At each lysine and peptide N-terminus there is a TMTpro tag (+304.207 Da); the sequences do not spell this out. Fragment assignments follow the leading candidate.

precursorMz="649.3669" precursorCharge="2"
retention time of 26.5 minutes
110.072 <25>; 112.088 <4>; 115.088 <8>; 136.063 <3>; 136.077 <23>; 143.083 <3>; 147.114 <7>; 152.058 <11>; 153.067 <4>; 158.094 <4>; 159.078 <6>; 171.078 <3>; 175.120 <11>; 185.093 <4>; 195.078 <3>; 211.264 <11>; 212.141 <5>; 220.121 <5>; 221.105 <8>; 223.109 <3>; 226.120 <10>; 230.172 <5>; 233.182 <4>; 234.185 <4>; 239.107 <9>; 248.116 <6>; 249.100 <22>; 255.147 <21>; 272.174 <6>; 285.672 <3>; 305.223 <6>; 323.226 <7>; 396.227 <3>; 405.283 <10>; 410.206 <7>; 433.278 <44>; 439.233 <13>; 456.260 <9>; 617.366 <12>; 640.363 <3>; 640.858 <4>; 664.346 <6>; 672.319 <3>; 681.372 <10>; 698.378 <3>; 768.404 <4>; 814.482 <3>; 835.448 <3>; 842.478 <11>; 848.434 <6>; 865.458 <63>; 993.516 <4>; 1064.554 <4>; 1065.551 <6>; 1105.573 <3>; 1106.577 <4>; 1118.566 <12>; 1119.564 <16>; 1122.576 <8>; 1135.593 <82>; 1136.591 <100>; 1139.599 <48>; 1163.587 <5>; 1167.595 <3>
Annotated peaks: 112.09 R-NH3 immonium, 158.09 y1-NH3, 175.12 y1, 220.12 y4-NH3++, 255.15 y2-NH3, 272.17 y2, 405.28 a1, 410.21 int(PSPQ), 433.28 b1, 439.23 y4-NH3, 456.26 y4, 617.37 b3, 640.36 parent-H2O++, 640.86 parent-NH3++, 664.35 y6-NH3, 681.37 y6, 768.40 y7, 814.48 a5, 842.48 b5, 848.43 y8-NH3, 865.46 y8
Rank 1: QPSPQPSPR
Match confidence: 0.99
Alternative assignments: none close
Modified residues: only the fixed ones; Chemical formula: C50[13C]7H93N15[15N]2O17; Calculated mass: 1296.7111 Da; Precursor mass error: +6.3 ppm; Share of listed intensity explained: 33%; Bonds covered: 6 of 8; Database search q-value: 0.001; Source protein: Serine/arginine repetitive matrix protein 2 (Srrm2, Q8BTI8); Protein's organism: Mus musculus; Measured neutral mass: 1296.719 Da; Order taken from the database: P4-Q5, P6-S7

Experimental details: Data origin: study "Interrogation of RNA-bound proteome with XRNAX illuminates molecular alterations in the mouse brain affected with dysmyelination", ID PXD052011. organism=Mus musculus. The sample: material: whole brain. Enzyme: trypsin. These are HCD spectra acquired on Q Exactive HF-X.